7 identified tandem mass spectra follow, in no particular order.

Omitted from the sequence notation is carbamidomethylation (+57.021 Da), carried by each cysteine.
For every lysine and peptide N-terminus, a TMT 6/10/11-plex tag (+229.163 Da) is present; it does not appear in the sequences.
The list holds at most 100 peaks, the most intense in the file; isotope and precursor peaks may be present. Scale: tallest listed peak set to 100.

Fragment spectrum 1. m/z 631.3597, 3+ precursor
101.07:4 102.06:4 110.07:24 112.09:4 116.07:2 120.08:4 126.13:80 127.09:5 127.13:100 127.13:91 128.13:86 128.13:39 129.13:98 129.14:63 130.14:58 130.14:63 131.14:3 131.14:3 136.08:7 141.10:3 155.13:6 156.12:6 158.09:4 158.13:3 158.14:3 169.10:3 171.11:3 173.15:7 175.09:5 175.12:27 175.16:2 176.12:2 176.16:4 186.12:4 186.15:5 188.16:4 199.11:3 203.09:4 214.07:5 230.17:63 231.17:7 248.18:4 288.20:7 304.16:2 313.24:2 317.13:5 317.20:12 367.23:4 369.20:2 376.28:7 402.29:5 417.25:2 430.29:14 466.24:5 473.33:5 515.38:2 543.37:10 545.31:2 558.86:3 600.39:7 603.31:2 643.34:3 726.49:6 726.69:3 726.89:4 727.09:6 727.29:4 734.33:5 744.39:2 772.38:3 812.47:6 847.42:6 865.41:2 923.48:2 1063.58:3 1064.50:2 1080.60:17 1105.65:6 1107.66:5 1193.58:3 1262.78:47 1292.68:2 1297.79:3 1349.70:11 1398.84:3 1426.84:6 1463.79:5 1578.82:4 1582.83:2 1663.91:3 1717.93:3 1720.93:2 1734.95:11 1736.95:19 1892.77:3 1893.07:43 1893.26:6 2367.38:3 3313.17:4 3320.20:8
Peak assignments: [(175.12, "y1"), (466.24, "y3"), (1080.60, "y6"), (1292.68, "y8"), (1349.70, "y9"), (317.20, "b1"), (430.29, "b2"), (543.37, "b3"), (600.39, "b4"), (812.47, "b6"), (1297.79, "b8"), (1426.84, "b9"), (158.09, "y1-NH3"), (1063.58, "y6-NH3"), (402.29, "a2"), (515.38, "a3"), (1398.84, "a9"), (101.07, "immonium Q"), (102.06, "immonium E"), (112.09, "immonium R-NH3"), (136.08, "immonium Y"), (230.17, "intact tag"), (126.13, "reporter"), (127.13, "reporter"), (127.13, "reporter"), (128.13, "reporter"), (128.13, "reporter"), (129.13, "reporter"), (129.14, "reporter"), (130.14, "reporter"), (130.14, "reporter"), (131.14, "reporter"), (131.14, "reporter"), (176.12, "y1 isotope"), (231.17, "intact tag isotope")]
Rank 1: SLIGPDQKEYQR
Estimated probability: 99%

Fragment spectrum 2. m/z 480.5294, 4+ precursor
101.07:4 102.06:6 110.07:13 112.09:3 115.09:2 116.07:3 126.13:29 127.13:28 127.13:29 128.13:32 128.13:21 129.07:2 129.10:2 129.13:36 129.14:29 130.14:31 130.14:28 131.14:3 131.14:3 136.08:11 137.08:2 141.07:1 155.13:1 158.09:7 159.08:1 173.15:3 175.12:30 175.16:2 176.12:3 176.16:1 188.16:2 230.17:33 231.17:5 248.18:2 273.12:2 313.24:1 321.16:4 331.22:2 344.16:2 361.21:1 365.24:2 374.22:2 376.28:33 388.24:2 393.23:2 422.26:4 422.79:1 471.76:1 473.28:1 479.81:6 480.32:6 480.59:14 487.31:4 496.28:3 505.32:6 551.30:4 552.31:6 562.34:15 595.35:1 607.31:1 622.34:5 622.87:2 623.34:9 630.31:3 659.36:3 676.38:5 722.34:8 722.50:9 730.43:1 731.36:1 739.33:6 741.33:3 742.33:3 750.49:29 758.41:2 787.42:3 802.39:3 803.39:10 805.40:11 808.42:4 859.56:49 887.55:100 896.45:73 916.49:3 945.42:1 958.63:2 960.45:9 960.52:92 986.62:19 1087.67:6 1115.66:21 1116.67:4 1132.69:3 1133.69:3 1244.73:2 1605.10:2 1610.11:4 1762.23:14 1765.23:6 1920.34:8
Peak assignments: [(376.28, "y1"), (505.32, "y2"), (562.34, "y3"), (676.38, "y4"), (393.23, "b1"), (750.49, "b2"), (887.55, "b3"), (986.62, "b4"), (1115.66, "b5"), (487.31, "y2-H2O"), (659.36, "y4-NH3"), (787.42, "y5-NH3"), (365.24, "a1"), (722.50, "a2"), (859.56, "a3"), (958.63, "a4"), (1087.67, "a5"), (101.07, "immonium Q"), (102.06, "immonium E"), (110.07, "immonium H"), (136.08, "immonium Y"), (230.17, "intact tag"), (126.13, "reporter"), (127.13, "reporter"), (127.13, "reporter"), (128.13, "reporter"), (128.13, "reporter"), (129.13, "reporter"), (129.14, "reporter"), (130.14, "reporter"), (130.14, "reporter"), (131.14, "reporter"), (131.14, "reporter"), (137.08, "immonium Y isotope"), (231.17, "intact tag isotope"), (1116.67, "b5 isotope")]
Rank 1: YKHVEQNGEK
Estimated probability: 99%

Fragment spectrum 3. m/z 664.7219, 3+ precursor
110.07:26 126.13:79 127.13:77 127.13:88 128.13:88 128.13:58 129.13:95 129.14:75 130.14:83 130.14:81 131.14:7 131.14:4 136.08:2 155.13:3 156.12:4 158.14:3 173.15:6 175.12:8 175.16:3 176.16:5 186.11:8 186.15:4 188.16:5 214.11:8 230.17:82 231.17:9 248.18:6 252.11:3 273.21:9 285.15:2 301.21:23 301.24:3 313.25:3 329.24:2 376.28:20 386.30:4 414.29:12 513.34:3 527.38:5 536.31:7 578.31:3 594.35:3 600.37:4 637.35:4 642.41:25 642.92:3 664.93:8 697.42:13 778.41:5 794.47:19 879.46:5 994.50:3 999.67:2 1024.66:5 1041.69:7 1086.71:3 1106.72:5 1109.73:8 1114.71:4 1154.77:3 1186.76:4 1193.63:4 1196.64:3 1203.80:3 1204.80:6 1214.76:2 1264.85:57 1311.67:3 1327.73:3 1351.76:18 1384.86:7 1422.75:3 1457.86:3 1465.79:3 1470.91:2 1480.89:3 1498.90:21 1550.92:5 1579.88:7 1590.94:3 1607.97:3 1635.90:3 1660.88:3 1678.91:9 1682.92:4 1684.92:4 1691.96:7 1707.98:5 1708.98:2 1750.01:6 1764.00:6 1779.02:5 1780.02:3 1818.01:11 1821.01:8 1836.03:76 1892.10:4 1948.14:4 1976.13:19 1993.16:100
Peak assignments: [(376.28, "y1"), (536.31, "y2"), (778.41, "y4"), (879.46, "y5"), (1465.79, "y8"), (1691.96, "y10"), (301.21, "b1"), (414.29, "b2"), (527.38, "b3"), (642.41, "b4"), (999.67, "b5"), (1214.76, "b7"), (273.21, "a1"), (386.30, "a2"), (1186.76, "a7"), (230.17, "intact tag"), (126.13, "reporter"), (127.13, "reporter"), (127.13, "reporter"), (128.13, "reporter"), (128.13, "reporter"), (129.13, "reporter"), (129.14, "reporter"), (130.14, "reporter"), (130.14, "reporter"), (131.14, "reporter"), (131.14, "reporter"), (231.17, "intact tag isotope")]
Rank 1: AILDKNTNQCK
Estimated probability: 99%

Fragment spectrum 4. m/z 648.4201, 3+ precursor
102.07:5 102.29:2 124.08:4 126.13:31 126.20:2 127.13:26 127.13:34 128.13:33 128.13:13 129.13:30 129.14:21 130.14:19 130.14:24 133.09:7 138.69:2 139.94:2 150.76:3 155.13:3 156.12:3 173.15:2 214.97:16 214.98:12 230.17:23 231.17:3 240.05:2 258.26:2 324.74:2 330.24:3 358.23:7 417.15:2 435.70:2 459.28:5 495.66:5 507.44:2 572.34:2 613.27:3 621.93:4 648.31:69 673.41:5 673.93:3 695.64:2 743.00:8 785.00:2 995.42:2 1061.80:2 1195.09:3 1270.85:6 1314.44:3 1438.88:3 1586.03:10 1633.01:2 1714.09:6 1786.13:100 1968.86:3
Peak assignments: [(673.41, "y4"), (743.00, "y7^2"), (495.66, "y7^3"), (1586.03, "y8"), (358.23, "b1"), (459.28, "b2"), (1270.85, "b5"), (330.24, "a1"), (230.17, "intact tag"), (126.13, "reporter"), (127.13, "reporter"), (127.13, "reporter"), (128.13, "reporter"), (128.13, "reporter"), (129.13, "reporter"), (129.14, "reporter"), (130.14, "reporter"), (130.14, "reporter"), (231.17, "intact tag isotope")]
Rank 1: QTPKKPEAK
Estimated probability: 90%

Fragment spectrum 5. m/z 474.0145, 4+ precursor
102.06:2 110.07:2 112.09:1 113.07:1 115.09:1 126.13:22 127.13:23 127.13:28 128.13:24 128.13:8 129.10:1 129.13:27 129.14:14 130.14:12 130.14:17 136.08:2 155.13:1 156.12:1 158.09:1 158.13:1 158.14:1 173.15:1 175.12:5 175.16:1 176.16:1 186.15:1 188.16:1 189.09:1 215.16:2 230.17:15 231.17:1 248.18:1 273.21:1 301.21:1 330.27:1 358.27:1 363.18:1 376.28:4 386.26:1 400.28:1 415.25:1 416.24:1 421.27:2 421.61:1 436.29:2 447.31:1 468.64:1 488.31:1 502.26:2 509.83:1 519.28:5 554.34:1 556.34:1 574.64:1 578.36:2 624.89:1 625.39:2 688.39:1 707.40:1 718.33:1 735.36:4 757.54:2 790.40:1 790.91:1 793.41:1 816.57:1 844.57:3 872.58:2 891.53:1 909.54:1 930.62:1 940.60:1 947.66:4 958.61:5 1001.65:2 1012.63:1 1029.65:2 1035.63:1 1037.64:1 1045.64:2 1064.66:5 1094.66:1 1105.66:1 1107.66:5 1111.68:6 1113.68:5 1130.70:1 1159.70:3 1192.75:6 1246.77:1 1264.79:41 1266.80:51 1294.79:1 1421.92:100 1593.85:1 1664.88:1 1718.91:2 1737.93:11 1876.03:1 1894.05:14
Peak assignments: [(175.12, "y1"), (519.28, "y4"), (735.36, "y6"), (301.21, "b1"), (400.28, "b2"), (757.54, "b3"), (436.29, "b4^2"), (958.61, "b5"), (1029.65, "b6"), (158.09, "y1-NH3"), (502.26, "y4-NH3"), (718.33, "y6-NH3"), (940.60, "b5-H2O"), (1012.63, "b6-NH3"), (707.40, "b10-H2O^2"), (273.21, "a1"), (930.62, "a5"), (1001.65, "a6"), (102.06, "immonium E"), (112.09, "immonium R-NH3"), (230.17, "intact tag"), (126.13, "reporter"), (127.13, "reporter"), (127.13, "reporter"), (128.13, "reporter"), (128.13, "reporter"), (129.13, "reporter"), (129.14, "reporter"), (130.14, "reporter"), (130.14, "reporter"), (231.17, "intact tag isotope")]
Rank 1: AVKNSAESEGMRR
Estimated probability: 90%

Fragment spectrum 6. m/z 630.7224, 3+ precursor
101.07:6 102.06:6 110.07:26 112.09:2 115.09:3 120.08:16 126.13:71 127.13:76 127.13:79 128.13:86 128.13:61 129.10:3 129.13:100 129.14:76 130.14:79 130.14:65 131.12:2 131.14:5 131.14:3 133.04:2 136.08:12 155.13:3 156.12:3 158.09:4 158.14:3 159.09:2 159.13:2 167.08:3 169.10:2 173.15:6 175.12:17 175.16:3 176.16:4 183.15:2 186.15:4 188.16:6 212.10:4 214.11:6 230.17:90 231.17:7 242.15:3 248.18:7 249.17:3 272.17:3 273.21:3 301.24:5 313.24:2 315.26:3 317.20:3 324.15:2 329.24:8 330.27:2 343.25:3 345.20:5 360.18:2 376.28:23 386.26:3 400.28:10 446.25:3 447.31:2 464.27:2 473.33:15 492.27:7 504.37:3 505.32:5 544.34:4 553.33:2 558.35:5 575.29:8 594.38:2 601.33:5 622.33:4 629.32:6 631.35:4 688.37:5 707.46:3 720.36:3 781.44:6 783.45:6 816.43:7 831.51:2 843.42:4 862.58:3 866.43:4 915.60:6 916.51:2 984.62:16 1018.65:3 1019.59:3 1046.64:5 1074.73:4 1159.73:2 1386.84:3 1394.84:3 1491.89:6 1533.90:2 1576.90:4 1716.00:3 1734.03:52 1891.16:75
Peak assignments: [(376.28, "y1"), (505.32, "y2"), (862.58, "y3"), (1074.73, "y5"), (317.20, "b1"), (446.25, "b2"), (575.29, "b3"), (688.37, "b4"), (816.43, "b5"), (101.07, "immonium Q"), (102.06, "immonium E"), (230.17, "intact tag"), (126.13, "reporter"), (127.13, "reporter"), (127.13, "reporter"), (128.13, "reporter"), (128.13, "reporter"), (129.13, "reporter"), (129.14, "reporter"), (130.14, "reporter"), (130.14, "reporter"), (131.14, "reporter"), (131.14, "reporter"), (231.17, "intact tag isotope")]
Rank 1: SEEIQVIKEK
Estimated probability: 90%

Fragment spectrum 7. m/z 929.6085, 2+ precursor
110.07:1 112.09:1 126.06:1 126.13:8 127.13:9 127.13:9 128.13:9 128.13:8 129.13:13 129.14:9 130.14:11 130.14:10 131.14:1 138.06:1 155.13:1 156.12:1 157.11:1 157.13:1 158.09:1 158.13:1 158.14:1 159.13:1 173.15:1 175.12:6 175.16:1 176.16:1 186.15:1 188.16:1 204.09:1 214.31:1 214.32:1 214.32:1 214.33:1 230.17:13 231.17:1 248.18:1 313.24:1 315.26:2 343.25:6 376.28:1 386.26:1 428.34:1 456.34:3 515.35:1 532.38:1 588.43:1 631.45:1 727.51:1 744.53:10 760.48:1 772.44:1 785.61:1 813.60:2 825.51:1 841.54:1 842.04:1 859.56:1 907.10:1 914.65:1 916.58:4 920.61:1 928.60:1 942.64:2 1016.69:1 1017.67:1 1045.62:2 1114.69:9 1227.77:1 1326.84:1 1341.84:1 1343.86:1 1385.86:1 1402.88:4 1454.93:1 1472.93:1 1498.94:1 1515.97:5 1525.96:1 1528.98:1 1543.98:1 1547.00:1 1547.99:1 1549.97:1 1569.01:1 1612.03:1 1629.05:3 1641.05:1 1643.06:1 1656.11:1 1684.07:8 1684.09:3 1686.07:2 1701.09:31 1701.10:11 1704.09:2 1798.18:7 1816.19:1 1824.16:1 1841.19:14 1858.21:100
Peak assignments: [(175.12, "y1"), (532.38, "y2"), (631.45, "y3"), (744.53, "y4"), (859.56, "y5"), (916.58, "y6"), (1045.62, "y7"), (1402.88, "y8"), (1515.97, "y9"), (343.25, "b1"), (456.34, "b2"), (813.60, "b3"), (942.64, "b4"), (1114.69, "b6"), (1227.77, "b7"), (1326.84, "b8"), (1684.09, "b9"), (157.11, "y1-H2O"), (158.09, "y1-NH3"), (515.35, "y2-NH3"), (727.51, "y4-NH3"), (841.54, "y5-H2O"), (1385.86, "y8-NH3"), (1498.94, "y9-NH3"), (315.26, "a1"), (428.34, "a2"), (785.61, "a3"), (914.65, "a4"), (1656.11, "a9"), (920.61, "parent-H2O^2"), (1858.21, "parent"), (112.09, "immonium R-NH3"), (230.17, "intact tag"), (126.13, "reporter"), (127.13, "reporter"), (127.13, "reporter"), (128.13, "reporter"), (128.13, "reporter"), (129.13, "reporter"), (129.14, "reporter"), (130.14, "reporter"), (130.14, "reporter"), (131.14, "reporter"), (231.17, "intact tag isotope")]
Rank 1: LIKEGDIVKR
Estimated probability: 99%

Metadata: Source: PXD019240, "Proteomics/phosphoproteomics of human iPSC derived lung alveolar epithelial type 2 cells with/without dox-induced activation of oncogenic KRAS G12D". The sample was prepared from Homo sapiens. The protein sample was treated with trypsin for digestion. The peptides were measured on Q Exactive HF-X. The peak lists were processed by MaxQuant, which moves fragments of known charge to their 1+ m/z.